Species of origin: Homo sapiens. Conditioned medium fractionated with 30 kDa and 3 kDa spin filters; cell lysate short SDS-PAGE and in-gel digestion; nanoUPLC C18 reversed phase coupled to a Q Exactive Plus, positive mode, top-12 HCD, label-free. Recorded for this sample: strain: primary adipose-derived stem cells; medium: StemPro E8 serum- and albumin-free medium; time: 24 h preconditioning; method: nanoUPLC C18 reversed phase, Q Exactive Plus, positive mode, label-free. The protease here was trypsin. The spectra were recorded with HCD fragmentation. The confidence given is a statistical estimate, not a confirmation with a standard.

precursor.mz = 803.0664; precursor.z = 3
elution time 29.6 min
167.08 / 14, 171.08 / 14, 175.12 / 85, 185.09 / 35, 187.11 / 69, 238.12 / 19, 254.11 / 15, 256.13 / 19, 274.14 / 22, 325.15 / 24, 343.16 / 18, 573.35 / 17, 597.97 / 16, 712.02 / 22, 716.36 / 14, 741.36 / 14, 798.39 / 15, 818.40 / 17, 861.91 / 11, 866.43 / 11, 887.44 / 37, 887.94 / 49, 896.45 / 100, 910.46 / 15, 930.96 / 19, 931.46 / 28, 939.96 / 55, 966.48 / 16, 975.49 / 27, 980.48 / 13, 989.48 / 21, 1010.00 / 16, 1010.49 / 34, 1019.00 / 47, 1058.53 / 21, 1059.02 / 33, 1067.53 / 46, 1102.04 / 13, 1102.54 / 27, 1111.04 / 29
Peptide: SVSPSASPVVC(+57.02)YQSNRDELRR
Conf.: very likely, 90%
Not ruled out: nothing close
Modifications: carbamidomethylation on C11
Chemical formula: C99H163N33O35S
Mass error: +2.6 ppm
Backbone bonds with an ion: 9 of 20
Peak identities:
| m/z | ion |
|---|---|
| 167.08 | int. SP-H2O |
| 175.12 | y1 |
| 185.09 | int. SP |
| 187.11 | b2 |
| 256.13 | b3-H2O |
| 274.14 | b3 |
| 343.16 | int. SPSA |
| 573.35 | y4 |
| 712.02 | y18+++ |
| 798.39 | y12++ |
| 887.44 | y14-H2O++ |
| 887.94 | y14-NH3++ |
| 896.45 | y14++ |
| 930.96 | y15-H2O++ |
| 931.46 | y15-NH3++ |
| 939.96 | y15++ |
| 966.48 | y16-H2O++ |
| 975.49 | y16++ |
| 1010.00 | y17-H2O++ |
| 1010.49 | y17-NH3++ |
| 1019.00 | y17++ |
| 1058.53 | y18-H2O++ |
| 1059.02 | y18-NH3++ |
| 1067.53 | y18++ |
| 1102.04 | y19-H2O++ |
| 1102.54 | y19-H2O++ iso1 |
| 1111.04 | y19++ |